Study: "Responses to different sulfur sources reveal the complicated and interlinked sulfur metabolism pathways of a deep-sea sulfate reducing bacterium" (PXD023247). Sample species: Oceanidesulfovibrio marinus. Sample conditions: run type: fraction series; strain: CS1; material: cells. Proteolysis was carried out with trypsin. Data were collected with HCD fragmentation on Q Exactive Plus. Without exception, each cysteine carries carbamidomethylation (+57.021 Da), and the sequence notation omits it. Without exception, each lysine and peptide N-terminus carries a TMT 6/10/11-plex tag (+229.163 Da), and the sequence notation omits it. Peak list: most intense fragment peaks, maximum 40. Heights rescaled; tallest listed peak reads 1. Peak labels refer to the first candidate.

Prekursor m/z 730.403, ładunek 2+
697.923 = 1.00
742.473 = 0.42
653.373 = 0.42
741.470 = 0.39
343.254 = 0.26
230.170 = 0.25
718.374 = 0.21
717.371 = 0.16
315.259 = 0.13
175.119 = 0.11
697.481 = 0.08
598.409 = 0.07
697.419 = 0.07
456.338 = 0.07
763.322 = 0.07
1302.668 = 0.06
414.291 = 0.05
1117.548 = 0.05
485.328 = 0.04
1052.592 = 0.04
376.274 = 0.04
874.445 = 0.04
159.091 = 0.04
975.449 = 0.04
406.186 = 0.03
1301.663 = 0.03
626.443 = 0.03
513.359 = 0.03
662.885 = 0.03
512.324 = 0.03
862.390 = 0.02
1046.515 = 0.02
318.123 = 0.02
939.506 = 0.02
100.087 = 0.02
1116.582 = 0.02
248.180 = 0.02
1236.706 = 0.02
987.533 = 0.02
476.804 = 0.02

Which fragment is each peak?
- 175.119: y1+
- 230.170: intact tag
- 315.259: a1+
- 318.123: y2-NH3+
- 343.254: b1+
- 406.186: y3+
- 414.291: b2+
- 485.328: b3+
- 598.409: b4+
- 697.481: b5+
- 763.322: y6+
- 862.390: y7+
- 1046.515: y9+
- 1117.548: y10+

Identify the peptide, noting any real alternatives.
{"LAALVPMEACR": "99%"}

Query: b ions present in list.
b1, b2, b3, b4 and b5.

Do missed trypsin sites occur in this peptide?
None present.

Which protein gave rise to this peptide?
Malto-oligosyltrehalose trehalohydrolase (treZ, A0ABX6NFE9), residues 418 to 428.